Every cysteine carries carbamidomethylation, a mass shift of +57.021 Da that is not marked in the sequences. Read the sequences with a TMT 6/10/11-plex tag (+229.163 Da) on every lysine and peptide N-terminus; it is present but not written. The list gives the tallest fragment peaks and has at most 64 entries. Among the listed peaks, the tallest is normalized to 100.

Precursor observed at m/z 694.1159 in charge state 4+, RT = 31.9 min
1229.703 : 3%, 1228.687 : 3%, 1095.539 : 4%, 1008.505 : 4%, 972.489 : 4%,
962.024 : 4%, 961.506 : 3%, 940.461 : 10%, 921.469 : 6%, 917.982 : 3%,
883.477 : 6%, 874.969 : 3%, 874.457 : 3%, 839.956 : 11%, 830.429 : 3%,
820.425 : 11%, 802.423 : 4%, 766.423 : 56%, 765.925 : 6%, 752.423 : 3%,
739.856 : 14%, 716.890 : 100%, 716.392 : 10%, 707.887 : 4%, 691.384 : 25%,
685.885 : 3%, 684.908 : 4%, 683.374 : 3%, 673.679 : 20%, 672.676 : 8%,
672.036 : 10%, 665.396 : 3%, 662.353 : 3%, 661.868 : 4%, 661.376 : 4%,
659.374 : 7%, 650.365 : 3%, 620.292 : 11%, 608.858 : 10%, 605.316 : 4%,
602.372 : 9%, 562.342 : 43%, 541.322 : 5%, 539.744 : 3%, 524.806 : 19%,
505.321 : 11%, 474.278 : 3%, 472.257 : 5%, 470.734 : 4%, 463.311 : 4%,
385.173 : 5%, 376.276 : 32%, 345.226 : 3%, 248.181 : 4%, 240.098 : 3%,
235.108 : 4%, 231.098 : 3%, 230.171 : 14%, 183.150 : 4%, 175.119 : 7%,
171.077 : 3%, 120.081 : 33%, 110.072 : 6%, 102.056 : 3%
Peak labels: 102.056 is immonium E, 120.081 is immonium F, 230.171 is whole tag, 231.098 is internal ET, 235.108 is internal FS, 376.276 is y1, 385.173 is internal PATD, 474.278 is b5^2+, 505.321 is y2, 524.806 is b6^2+, 562.342 is y3, 608.858 is b8^2+, 650.365 is b9-18^2+, 659.374 is b9^2+, 691.384 is y4, 707.887 is b10-18^2+, 716.890 is b10^2+, 766.423 is b11^2+, 802.423 is y5-18, 820.425 is y5, 839.956 is b12^2+, 874.969 is b13-17^2+, 883.477 is b13^2+, 917.982 is b14-18^2+, 921.469 is y6, 1008.505 is y7, 1095.539 is y8
Matches:
* KGSSETPATDVFSSTEEGEK: very strong
Modified residues: only the fixed ones
Calculated monoisotopic mass: 2772.4274 Da
Precursor error: +2.6 ppm
Explained intensity: 68%
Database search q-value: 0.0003
Neutral mass: 2772.434 Da
Probably co-isolated: DAGM[+15.9949]PIQGQPCFCK (3+, m/z 695.01): 620.292 is b4, 683.374 is y3, 830.429 is b6, 940.461 is y5

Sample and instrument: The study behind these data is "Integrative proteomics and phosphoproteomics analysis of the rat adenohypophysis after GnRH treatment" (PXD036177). The sample under study is from Rattus norvegicus. Experimental condition: material: adenohypophysis; multiplexed conditions: negative control and GnRH (gonadorelin) treated. The digestion used trypsin. Instrument used: Q Exactive HF. Fragmentation used: HCD.